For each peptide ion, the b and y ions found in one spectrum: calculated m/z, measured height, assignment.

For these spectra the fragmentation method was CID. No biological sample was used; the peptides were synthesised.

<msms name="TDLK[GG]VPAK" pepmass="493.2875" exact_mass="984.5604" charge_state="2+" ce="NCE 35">
<mass_to_charge>147.113 217.082 218.150 286.656 315.203 328.708 330.166 336.190 385.250 414.271 420.235 442.764 572.304 656.409 671.372 768.425 769.493 839.462 884.520</mass_to_charge>
<i>0.070 0.240 0.080 0.020 0.970 0.050 0.170 0.030 1.000 0.780 0.050 0.200 0.390 0.840 0.740 0.070 0.620 0.140 0.030</i>
<assignment>"y1" "b2" "y2" "b4++" "y3" "y5++" "b3" "b5++" "y6++" "y4" "b7++" "y7++" "b4" "y5" "b5" "b6" "y6" "b7" "y7"</assignment>
</msms>

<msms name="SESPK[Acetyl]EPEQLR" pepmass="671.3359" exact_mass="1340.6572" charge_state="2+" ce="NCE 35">
<mass_to_charge>288.203 304.114 416.262 471.256 519.783 545.304 563.299 571.272 642.357 700.315 771.400 926.410 941.505 1038.558 1054.469 1125.590 1167.553</mass_to_charge>
<i>0.020 0.020 0.020 0.010 1.000 0.010 0.820 0.050 0.410 0.190 0.130 0.020 0.020 0.080 0.030 0.030 0.030</i>
<assignment>"y2" "b3" "y3" "y7++" "y8++" "y4" "y9++" "b5" "y5" "b6" "y6" "b8" "y7" "y8" "b9" "y9" "b10"</assignment>
</msms>

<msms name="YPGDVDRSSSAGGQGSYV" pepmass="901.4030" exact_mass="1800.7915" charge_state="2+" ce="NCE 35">
<mass_to_charge>281.150 318.145 425.203 433.172 489.220 532.240 553.262 568.254 578.273 596.765 610.283 625.276 635.787 647.267 667.305 685.321 689.305 717.816 738.342 761.332 771.345 803.368 819.871 825.374 842.864 890.400 912.406 977.432 999.438 1064.464 1135.501 1155.539 1192.523 1249.544 1270.566 1369.634 1377.603 1434.624 1484.661 1521.656 1541.683 1638.735</mass_to_charge>
<i>0.057 0.011 0.057 0.195 0.023 0.149 0.057 0.034 0.023 0.034 0.103 0.011 0.115 0.287 0.184 0.069 0.264 0.149 0.241 0.471 0.023 0.218 1.000 0.517 0.517 0.034 0.023 0.391 0.126 0.287 0.862 0.402 0.414 0.276 0.322 0.230 0.356 0.080 0.057 0.115 0.115 0.023</i>
<assignment>"y2" "b3" "y4" "b4" "b9++" "b5" "y5" "b11++" "y12++" "b12++" "y6" "b13++" "y13++" "b6" "y7" "y14++" "b14++" "b15++" "y8" "b16++" "y16++" "b7" "y17++" "y9" "b17++" "b8" "y10" "b9" "y11" "b10" "b11" "y12" "b12" "b13" "y13" "y14" "b14" "b15" "y15" "b16" "y16" "y17"</assignment>
</msms>